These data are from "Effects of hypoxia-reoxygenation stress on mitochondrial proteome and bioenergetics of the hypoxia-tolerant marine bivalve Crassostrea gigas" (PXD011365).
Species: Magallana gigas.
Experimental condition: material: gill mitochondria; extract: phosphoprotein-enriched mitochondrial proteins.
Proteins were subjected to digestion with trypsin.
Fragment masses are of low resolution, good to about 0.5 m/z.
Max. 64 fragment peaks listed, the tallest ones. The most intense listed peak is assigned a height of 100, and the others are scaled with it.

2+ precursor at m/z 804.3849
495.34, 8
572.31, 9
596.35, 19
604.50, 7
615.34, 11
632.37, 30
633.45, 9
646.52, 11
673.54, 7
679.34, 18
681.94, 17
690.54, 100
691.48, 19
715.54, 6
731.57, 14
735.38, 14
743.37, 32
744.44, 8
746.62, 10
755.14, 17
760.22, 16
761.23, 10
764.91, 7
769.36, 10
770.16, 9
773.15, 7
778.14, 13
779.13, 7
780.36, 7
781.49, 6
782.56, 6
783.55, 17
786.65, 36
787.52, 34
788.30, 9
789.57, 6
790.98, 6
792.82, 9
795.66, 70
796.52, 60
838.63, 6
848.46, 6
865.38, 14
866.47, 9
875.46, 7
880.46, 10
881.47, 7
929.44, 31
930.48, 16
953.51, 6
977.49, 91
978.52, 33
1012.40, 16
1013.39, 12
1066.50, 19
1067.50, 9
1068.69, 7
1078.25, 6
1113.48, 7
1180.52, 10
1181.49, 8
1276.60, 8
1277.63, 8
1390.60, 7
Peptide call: VEAQNHWFTYNAK [almost certain]
PTMs: none
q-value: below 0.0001
Neutral mass: 1606.755 Da
Labelled peaks: 690.54 is y11^2; 795.66 is prec-H2O^2; 743.37 is y6; 929.44 is y7; 1066.50 is y8; 596.35 is y5; 679.34 is b6; 1012.40 is b8; 930.48 is y7+i; 865.38 is b7; 1013.39 is b8+i; 1180.52 is y9; 1067.50 is y8+i; 866.47 is b7+i; 1276.60 is b10; 1181.49 is y9+i; 495.34 is y4; 1277.63 is b10+i; 744.44 is y6+i; 1390.60 is b11; 1113.48 is b9; 848.46 is b7-NH3